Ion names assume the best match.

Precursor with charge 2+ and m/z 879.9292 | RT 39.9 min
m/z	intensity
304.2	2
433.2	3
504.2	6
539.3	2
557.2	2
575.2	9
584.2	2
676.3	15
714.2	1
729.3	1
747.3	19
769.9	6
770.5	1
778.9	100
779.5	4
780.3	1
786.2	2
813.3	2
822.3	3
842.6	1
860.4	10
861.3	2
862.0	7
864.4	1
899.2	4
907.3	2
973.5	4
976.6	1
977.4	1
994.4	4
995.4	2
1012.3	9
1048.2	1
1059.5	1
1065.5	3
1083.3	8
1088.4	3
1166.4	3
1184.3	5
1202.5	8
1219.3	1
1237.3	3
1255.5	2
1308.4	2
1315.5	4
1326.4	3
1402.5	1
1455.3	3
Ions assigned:
ion	m/z
y(3)	433.2
y(4)	504.2
y(5)	575.2
y(6)	676.3
y(7)	747.3
y(8)	860.4
y(9)	973.5
y(10)	1088.4
y(11)	1202.5
y(12)	1315.5
y(15)^2	778.9
y(16)^2	822.3
b(8)	786.2
b(9)	899.2
b(10)	1012.3
b(11)	1083.3
b(13)	1255.5
b(14)	1326.4
y(15)-H2O^2	769.9
b(10)-H2O	994.4
b(11)-H2O	1065.5
b(12)-H2O	1166.4
b(13)-H2O	1237.3
y(8) M+1	861.3
Assignment: DSPGSLNDLLATAAEER (very strong, 99%)
Modifications: none
Formula: C72H119N21O30
Calculated monoisotopic mass: 1757.8432 Da
Precursor error: +0.4 ppm
Matched intensity: 83%
Backbone bonds with an ion: 12 of 16
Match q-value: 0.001
Neutral mass: 1757.844 Da

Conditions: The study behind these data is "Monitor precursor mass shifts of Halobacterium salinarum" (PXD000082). Species listed for the study: Halobacterium salinarum and Homo sapiens. The sample: strain: NRC-1; material: gas vesicle-depleted cell lysate; medium: complex Halobacterium medium with trace metals (CM+). Proteolysis was carried out with trypsin. Instrument: LTQ Orbitrap; fragmentation: CID. Low-resolution MS/MS; allow 0.5 m/z on fragment masses.